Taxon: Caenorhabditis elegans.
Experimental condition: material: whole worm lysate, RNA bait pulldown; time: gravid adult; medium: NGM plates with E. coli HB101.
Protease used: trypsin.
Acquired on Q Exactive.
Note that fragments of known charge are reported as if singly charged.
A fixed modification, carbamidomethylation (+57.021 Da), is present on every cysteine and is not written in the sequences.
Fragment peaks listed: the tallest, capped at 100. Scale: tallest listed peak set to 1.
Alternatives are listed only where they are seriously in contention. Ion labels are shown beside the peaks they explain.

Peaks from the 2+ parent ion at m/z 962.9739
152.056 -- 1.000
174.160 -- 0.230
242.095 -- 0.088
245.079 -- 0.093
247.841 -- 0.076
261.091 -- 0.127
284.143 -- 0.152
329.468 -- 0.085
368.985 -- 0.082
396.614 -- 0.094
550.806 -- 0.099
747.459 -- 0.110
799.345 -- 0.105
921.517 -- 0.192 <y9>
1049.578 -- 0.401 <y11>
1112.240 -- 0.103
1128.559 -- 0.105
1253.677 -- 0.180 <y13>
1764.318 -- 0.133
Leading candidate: AEDELNGFGAGALTGAIYR
Confidence: possible
Neutral mass: 1923.933 Da